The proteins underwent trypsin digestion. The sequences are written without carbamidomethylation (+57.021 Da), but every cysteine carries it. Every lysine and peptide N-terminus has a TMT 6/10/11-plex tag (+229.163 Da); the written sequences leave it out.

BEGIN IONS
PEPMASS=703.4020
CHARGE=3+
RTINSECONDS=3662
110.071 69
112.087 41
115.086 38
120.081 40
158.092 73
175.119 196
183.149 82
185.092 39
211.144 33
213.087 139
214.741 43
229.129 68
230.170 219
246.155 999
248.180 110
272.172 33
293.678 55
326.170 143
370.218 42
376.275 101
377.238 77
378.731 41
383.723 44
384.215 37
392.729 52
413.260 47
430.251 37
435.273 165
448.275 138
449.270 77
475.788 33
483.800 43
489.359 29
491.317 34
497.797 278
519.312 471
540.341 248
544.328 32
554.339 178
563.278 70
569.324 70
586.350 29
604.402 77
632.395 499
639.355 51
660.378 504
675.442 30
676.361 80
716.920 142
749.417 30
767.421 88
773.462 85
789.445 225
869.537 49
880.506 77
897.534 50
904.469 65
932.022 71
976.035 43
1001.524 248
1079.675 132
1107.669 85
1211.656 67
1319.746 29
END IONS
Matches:
  AERPTLPIPDLLTTDAR (firm)
Formula: C90[13C]4H159N24[15N]O29
Calculated mass: 2107.1840 Da
Mass error: +0.1 ppm
Explained intensity: 66%
Bonds covered: 12 of 16
Order taken from the database: A1-E2, P4-T5, T13-D15
What each peak is: 175.12 (y1 +R) | 246.16 (y2 +A) | 563.28 (y5 +TTD) | 676.36 (y6 +L) | 789.45 (y7 +L) | 904.47 (y8 +D) | 1001.52 (y9 +P) | 1211.66 (y11 +PI) | 430.25 (b2 +AE) | 586.35 (b3 +R) | 293.68 (b3(2+)) | 392.73 (b5(2+) +PT) | 897.53 (b6 +L) | 449.27 (b6(2+)) | 497.80 (b7(2+) +P) | 1107.67 (b8 +I) | 554.34 (b8(2+)) | 1319.75 (b10 +PD) | 660.38 (b10(2+)) | 716.92 (b11(2+) +L) | 773.46 (b12(2+) +L) | 932.02 (b15(2+) +TTD) | 158.09 (y1-17) | 229.13 (y2-17) | 569.32 (b3-17) | 767.42 (b5-17) | 383.72 (b5-18(2+)) | 384.22 (b5-17(2+)) | 880.51 (b6-17) | 869.54 (a6) | 1079.68 (a8) | 183.15 (int. LP-28) | 185.09 (int. PD-28) | 211.14 (int. LP) | 213.09 (int. PD) | 326.17 (int. IPD) | 112.09 (immonium R-17) | 230.17 (intact tag)